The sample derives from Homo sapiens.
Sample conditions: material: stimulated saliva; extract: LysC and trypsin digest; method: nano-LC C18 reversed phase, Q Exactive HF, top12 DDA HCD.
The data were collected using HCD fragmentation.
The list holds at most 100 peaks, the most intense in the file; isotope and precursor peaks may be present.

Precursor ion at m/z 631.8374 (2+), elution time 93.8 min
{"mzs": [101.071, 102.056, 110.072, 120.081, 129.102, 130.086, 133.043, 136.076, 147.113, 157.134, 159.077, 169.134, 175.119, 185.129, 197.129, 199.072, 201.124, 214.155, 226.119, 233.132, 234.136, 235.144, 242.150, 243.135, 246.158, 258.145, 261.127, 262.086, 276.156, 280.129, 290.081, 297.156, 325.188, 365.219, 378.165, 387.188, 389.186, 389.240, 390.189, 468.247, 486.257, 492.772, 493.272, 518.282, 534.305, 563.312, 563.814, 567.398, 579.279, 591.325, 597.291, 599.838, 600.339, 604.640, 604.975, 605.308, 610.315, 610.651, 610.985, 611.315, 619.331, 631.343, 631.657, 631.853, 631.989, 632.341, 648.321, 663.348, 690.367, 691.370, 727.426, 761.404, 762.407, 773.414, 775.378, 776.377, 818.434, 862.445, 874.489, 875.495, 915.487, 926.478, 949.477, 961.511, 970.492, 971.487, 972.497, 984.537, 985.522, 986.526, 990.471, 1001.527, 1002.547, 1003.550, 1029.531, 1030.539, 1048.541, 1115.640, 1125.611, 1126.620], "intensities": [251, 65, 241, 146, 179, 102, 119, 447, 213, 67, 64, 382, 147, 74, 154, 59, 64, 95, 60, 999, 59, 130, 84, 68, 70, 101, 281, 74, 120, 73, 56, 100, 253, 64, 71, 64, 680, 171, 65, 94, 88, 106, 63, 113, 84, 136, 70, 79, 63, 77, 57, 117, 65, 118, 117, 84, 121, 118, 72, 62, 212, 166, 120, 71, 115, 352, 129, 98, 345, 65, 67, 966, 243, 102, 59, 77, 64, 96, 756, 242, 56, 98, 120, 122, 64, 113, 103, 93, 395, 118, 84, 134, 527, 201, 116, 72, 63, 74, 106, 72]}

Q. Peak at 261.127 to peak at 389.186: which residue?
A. With a residue mass of 128.059, glutamine (Q) matches the gap of 128.059.

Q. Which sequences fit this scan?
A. M[Oxidation]LQIAATELEK
How sure: 0.99

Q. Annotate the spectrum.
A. 101.071 [Q immonium]; 102.056 [E immonium]; 129.102 [y1-H2O]; 130.086 [y1-NH3]; 147.113 [y1]; 157.134 [internal IA-CO]; 185.129 [internal IA]; 197.129 [b2-CH4SO]; 214.155 [internal LQ-CO]; 233.132 [a2]; 234.136 [a2 isotope]; 242.150 [internal LQ]; 243.135 [internal EL]; 258.145 [y2-H2O]; 261.127 [b2]; 276.156 [y2]; 325.188 [b3-CH4SO]; 389.186 [b3]; 389.240 [y3]; 390.189 [b3 isotope]; 492.772 [y9-H2O++]; 493.272 [y9-H2O++ isotope]; 518.282 [y4]; 599.838 [precursor-CH4SO++]; 600.339 [precursor-CH4SO++ isotope]; 619.331 [y5]; 690.367 [y6]; 691.370 [y6 isotope]; 761.404 [y7]; 762.407 [y7 isotope]; 874.489 [y8]; 875.495 [y8 isotope]; 970.492 [b9-NH3]; 984.537 [y9-H2O]; 985.522 [y9-NH3]; 986.526 [y9-NH3 isotope]; 1002.547 [y9]; 1003.550 [y9 isotope]; 1115.640 [y10]

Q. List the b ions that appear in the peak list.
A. b2 and b3.

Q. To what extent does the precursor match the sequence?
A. Error in ppm: +1.2 (calculated m/z 631.8367).